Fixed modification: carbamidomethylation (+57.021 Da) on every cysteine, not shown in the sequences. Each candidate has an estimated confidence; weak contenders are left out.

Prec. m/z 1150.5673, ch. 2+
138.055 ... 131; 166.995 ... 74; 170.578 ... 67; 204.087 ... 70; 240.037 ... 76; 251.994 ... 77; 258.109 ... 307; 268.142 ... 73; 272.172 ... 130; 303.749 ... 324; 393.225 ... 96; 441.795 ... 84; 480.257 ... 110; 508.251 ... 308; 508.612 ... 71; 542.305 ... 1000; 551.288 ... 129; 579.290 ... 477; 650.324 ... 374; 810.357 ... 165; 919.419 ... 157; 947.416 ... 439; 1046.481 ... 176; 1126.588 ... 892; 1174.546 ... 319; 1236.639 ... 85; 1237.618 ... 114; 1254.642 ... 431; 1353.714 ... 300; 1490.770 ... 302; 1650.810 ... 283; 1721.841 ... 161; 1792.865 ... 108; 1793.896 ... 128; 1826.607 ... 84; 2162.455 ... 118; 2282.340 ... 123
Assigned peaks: 272.172: y2, 542.305: y5, 1126.588: y11, 1254.642: y12, 1353.714: y13, 1490.770: y14, 1650.810: y15, 1721.841: y16, 1792.865: y17, 258.109: b3, 508.251: b5, 579.290: b6, 650.324: b7, 810.357: b8, 947.416: b9, 1046.481: b10, 1174.546: b11, 1236.639: y12-H2O, 1237.618: y12-NH3, 480.257: a5, 919.419: a9, 393.225: internal AALH
Putative peptide: DAALHAACHVQPSATLDAAQPR
Chance of being right: 90%
Calculated monoisotopic mass: 2299.1128 Da; Share of listed intensity explained: 81%; Cleavages seen: 10 of 21; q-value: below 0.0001; Protein match: Superoxide dismutase [Cu-Zn] (SOD3, A0A9L0SUY6); Protein positions: 112-133; Species: Equus caballus; Observed mass: 2299.120 Da

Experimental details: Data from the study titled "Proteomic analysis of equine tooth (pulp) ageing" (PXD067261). Species of origin: Equus caballus. The sample: material: dental pulp of cheek tooth; extract: guanidine hydrochloride extract. Digestion was done with trypsin. Instrument of acquisition: Q Exactive HF.